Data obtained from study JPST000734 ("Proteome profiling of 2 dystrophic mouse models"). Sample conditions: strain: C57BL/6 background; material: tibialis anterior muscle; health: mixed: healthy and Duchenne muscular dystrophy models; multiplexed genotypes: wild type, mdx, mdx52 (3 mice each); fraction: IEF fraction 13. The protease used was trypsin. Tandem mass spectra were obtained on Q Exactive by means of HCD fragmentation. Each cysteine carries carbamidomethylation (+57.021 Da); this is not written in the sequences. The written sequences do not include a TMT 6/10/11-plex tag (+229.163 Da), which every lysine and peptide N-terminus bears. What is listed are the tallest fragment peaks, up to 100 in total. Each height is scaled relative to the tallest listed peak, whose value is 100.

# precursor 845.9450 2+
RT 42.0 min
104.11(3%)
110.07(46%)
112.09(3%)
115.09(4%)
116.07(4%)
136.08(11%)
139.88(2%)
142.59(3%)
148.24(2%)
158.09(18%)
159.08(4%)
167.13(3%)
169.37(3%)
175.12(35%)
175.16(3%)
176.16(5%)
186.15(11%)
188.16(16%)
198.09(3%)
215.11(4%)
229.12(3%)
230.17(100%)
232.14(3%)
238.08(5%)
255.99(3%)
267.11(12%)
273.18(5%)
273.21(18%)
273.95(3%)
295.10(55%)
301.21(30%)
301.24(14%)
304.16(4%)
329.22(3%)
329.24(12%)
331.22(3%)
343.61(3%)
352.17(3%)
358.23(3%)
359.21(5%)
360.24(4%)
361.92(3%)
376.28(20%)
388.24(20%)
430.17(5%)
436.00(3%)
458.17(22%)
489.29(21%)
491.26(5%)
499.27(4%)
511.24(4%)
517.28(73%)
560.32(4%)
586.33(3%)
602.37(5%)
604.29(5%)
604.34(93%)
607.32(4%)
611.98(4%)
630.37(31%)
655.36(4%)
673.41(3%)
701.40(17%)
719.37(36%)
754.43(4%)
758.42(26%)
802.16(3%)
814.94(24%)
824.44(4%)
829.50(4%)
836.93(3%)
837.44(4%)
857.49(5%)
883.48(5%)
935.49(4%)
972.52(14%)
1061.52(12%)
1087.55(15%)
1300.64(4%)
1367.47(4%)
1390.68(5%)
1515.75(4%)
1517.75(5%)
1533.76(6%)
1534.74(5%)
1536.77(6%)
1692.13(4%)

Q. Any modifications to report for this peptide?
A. None.

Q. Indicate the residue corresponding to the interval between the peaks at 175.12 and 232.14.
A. The peaks are 57.02 apart, matching glycine (G) with residue mass 57.02.

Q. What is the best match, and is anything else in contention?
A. ASEIAGVDDLGTTGR (prob. 99%)

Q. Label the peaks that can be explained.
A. 230.17: tag ion, 604.34: y6, 517.28: b3, 719.37: y7, 175.12: y1, 630.37: b4, 301.21: b1, 758.42: b6, 489.29: a3, 388.24: b2, 273.21: a1, 158.09: y1-NH3, 701.40: b5, 1087.55: b9, 972.52: b8, 1061.52: y11, 491.26: y5, 857.49: b7, 602.37: a4, 1390.68: y14, 159.08: GT internal, 360.24: a2, 215.11: y2-NH3, 837.44: precursor-NH3^2, 829.50: a7, 499.27: b3-H2O, 836.93: precursor-H2O^2, 232.14: y2, 673.41: a5, 586.33: y6-H2O, 229.12: DL internal, 112.09: imm(R-NH3)

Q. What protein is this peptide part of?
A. NADH-ubiquinone oxidoreductase 75 kDa subunit, mitochondrial (Ndufs1, Q91VD9), residues 186 to 200.

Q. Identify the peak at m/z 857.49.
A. m/z 857.49 corresponds to b7, i.e. the first 7 residues (ASEIAGV), charge 1+.